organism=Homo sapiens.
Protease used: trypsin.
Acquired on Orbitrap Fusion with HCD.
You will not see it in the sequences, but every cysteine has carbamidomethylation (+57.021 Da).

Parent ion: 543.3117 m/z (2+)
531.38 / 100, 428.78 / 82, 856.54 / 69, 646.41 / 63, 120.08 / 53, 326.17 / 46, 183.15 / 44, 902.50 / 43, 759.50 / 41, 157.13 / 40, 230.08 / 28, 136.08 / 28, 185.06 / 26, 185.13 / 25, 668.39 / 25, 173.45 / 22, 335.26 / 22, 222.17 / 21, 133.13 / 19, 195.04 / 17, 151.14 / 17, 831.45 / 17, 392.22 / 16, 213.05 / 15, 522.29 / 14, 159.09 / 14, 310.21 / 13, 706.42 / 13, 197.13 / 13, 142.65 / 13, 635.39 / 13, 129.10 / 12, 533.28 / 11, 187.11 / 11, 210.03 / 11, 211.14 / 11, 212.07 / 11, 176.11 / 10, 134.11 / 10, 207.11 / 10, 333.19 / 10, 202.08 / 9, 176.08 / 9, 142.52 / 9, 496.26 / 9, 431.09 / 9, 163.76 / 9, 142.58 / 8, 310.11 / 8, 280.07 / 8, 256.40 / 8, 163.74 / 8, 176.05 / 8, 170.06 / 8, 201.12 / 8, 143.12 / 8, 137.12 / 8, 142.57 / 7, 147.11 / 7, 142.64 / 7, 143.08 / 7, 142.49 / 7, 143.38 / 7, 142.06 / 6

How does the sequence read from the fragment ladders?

Neutral precursor mass: 1084.609 Da, from m/z 543.3117 at charge 2+.

y ladder from the C-terminus, baseline water + proton = 19.018:
y1 151.14: +132.12 = K(+4.03)
y2 222.17: +71.03 = A
y3 335.26: +113.09 = L/I
y5 531.38: +196.12 = a gap that fits P + V (order open)
y6 646.41: +115.03 = D
y7 759.50: +113.09 = L/I
y8 856.54: +97.04 = P
How far from the last y ion to MH+? 229.08 = a gap that fits D + N (order open)

Reading, N- to C-terminus: [gap 229.08]PLD[gap 196.12]LAK[Label:2H(4)] (unresolved stretches are given as masses). I and L are not distinguished.

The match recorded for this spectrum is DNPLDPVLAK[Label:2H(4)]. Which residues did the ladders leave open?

229.08: DN, 229.070 by calculation
196.12: PV, 196.121 by calculation
The whole peptide comes to 1084.607 Da, against 1084.609 measured.

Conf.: 99%
Marked peaks: y1-H2O = 133.13 | y1-NH3 = 134.11 | y1 = 151.14 | a2 = 202.08 | b2-H2O = 212.07 | b2-NH3 = 213.05 | y2 = 222.17 | b2 = 230.08 | b3-NH3 = 310.11 | int PVL = 310.21 | int PLD = 326.17 | y3 = 335.26 | y8++ = 428.78 | int PLDPV = 522.29 | y5 = 531.38 | y6 = 646.41 | y7 = 759.50 | y8 = 856.54